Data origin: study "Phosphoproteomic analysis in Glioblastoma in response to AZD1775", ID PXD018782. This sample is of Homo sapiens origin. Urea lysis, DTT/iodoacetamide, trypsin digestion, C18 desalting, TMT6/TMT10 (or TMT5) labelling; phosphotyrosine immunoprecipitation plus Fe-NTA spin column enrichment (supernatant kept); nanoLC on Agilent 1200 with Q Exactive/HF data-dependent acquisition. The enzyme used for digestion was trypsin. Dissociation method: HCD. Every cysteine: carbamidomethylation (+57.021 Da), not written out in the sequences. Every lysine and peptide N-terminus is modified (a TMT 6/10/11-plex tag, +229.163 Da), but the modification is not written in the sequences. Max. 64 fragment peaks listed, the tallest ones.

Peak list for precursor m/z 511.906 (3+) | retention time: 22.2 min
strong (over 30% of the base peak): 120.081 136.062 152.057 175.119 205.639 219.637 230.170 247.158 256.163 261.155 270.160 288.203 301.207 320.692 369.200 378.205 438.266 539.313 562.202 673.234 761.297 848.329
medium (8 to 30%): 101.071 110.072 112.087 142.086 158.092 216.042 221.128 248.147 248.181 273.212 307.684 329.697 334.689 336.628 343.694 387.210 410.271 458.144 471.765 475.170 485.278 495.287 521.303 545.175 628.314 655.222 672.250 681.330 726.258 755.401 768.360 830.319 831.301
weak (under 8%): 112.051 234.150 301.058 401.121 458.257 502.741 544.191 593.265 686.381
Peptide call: AHTFSAQSGY(ph)R
Posterior probability: 99%
PTMs: phosphorylation on Y10; Formula: C61[13C]4H98N18[15N]O22P; Matched intensity: 67%; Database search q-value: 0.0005; Protein: Discoidin, CUB and LCCL domain-containing protein 1 (DCBLD1, Q8N8Z6); Protein positions: 612-622; Measured neutral mass: 1532.696 Da; Residues whose order the peaks leave open: A6-Q7, G9-Y10
Fragment annotation:
101.071 → imm Q
110.072 → imm H
112.087 → imm R-17
120.081 → imm F
158.092 → y1-17
175.119 → y1
216.042 → imm Y(ph)
219.637 → b2^2+
230.170 → cleaved tag
261.155 → b3-18^2+
270.160 → b3^2+
273.212 → a1
301.058 → int(GY(ph))
301.207 → b1
334.689 → b4-18^2+
336.628 → y5-18^2+
343.694 → b4^2+
378.205 → b5-18^2+
387.210 → b5^2+
401.121 → y2-17
410.271 → a2
438.266 → b2
458.144 → y3-17
475.170 → y3
521.303 → b3-18
539.313 → b3
544.191 → y4-18
545.175 → y4-17
562.202 → y4
672.250 → y5-18
673.234 → y5-17
686.381 → b4
755.401 → b5-18
761.297 → y6
830.319 → y7-18
831.301 → y7-17
848.329 → y7